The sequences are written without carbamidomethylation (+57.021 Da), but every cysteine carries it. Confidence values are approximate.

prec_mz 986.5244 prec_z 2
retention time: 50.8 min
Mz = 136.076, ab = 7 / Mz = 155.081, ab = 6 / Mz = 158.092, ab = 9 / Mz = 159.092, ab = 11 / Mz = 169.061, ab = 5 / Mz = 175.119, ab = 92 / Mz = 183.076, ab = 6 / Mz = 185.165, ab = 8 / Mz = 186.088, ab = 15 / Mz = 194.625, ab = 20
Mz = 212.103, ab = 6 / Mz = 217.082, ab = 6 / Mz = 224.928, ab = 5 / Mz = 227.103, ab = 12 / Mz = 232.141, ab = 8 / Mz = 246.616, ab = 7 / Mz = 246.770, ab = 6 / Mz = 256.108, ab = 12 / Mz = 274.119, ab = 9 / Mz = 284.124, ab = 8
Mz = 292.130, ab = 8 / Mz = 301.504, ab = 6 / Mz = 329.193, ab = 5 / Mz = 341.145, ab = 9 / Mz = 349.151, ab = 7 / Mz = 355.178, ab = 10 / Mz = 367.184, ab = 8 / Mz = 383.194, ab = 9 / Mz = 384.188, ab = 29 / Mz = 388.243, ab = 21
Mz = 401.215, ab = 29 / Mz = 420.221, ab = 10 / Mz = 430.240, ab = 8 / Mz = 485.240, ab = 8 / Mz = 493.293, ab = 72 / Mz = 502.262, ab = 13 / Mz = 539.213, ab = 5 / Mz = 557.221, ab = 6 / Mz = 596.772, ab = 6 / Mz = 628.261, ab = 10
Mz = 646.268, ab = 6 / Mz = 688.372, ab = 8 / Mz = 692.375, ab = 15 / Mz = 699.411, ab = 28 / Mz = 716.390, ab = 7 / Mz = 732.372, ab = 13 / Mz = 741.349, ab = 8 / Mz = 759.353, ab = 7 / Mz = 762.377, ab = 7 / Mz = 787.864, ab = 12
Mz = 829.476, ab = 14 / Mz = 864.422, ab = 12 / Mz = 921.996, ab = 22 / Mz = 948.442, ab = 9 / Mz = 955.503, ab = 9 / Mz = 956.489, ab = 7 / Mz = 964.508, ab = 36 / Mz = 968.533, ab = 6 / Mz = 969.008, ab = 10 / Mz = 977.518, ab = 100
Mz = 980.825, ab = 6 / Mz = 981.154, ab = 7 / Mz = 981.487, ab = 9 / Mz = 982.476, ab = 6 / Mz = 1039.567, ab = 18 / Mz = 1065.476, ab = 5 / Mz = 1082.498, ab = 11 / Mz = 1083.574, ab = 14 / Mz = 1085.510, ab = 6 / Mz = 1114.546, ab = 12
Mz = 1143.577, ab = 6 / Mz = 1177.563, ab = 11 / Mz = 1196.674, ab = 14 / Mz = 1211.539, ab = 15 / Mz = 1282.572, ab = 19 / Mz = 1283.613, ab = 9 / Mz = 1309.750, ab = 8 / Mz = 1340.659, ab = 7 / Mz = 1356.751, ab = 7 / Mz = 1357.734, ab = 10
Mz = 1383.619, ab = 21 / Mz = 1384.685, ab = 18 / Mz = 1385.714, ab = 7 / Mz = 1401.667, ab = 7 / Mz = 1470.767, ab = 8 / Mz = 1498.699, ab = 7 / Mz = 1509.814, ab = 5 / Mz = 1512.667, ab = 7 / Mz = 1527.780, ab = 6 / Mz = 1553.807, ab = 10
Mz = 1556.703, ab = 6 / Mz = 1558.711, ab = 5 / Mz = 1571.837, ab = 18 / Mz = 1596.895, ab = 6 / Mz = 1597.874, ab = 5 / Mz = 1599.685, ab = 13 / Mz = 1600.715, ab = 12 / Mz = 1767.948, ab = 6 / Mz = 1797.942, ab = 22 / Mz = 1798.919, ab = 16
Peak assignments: 175.119 y1+ +R, 401.215 y3+ +PE, 502.262 y4+ +T, 716.390 y6+ +TL, 829.476 y7+ +L, 699.411 y12++, 921.996 y17++, 646.268 b7+, 759.353 b8+ +I, 1143.577 b11+ +IDR, 1470.767 b14+ +LTL, 1571.837 b15+ +T, 1797.942 b17+ +PE, 158.092 y1-NH3+, 384.188 y3-NH3+, 485.240 y4-NH3+, 1083.574 y9-NH3+, 1196.674 y10-NH3+, 1309.750 y11-NH3+, 1509.814 y13-NH3+, 183.076 b2-H2O+, 341.145 b4-H2O+, 557.221 b6-H2O+, 628.261 b7-H2O+, 741.349 b8-H2O+, 1340.659 b13-NH3+, 1553.807 b15-H2O+, 977.518 prec-H2O++, 217.082 int SE, 227.103 int PE
Candidate sequences:
  EAGTSEAIIDRLTLTPER, probability 0.99
Modified residues: none | Molecular formula: C83H142N24O31 | Error: +3.5 ppm | From protein: Gamma-glutamyl phosphate reductase (proA, A0ABY6I536) | Location: 69-86 | Protein's organism: Streptomyces peucetius | Neutral mass: 1971.034 Da | Residues whose order the peaks leave open: A2-E6, I9-R11, T13-L14, P16-E17

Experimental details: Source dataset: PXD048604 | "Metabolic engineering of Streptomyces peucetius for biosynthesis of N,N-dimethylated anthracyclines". Sample from Streptomyces peucetius subsp. caesius. Cleavage enzyme: trypsin. Fragmentation: HCD; instrument: Q Exactive HF.